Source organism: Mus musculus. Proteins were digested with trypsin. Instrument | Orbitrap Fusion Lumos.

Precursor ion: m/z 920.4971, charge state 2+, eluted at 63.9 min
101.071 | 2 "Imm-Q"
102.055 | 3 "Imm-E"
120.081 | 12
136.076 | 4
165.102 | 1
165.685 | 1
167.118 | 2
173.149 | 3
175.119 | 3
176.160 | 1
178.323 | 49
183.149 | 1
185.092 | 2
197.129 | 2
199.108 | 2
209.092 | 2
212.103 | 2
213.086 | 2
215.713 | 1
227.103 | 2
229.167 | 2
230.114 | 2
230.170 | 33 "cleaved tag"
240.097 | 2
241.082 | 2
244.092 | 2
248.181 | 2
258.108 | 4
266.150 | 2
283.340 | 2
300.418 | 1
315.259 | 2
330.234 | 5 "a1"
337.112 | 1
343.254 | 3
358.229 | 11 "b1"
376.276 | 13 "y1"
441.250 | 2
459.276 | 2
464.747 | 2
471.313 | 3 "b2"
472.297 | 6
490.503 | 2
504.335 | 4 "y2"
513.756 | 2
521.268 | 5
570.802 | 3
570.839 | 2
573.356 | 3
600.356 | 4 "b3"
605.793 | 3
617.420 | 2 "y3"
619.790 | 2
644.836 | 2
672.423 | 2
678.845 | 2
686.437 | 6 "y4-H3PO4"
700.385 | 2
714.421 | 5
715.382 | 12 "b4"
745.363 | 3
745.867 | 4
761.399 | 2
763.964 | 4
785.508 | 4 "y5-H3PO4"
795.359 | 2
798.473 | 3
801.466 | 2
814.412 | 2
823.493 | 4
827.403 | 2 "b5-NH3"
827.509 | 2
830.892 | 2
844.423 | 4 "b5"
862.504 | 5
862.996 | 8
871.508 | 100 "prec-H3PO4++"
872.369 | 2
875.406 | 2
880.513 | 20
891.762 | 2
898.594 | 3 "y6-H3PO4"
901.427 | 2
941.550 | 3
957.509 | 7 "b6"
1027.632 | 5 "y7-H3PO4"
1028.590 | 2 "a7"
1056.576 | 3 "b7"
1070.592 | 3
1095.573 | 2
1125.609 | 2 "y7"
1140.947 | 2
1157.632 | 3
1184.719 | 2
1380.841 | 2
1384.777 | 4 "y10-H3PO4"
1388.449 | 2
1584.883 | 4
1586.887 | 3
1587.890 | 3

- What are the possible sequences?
  (tmt)-QLEDELVS(ph)LQK(tmt), 99%

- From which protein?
  Tropomyosin alpha-1 chain (Tpm1, P58771), residues 38 to 48.

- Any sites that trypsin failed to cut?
  Zero missed sites.

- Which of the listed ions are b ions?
  b1, b2, b3, b4, b5, b6 and b7.

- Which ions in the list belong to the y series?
  y1, y2, y3 and y7.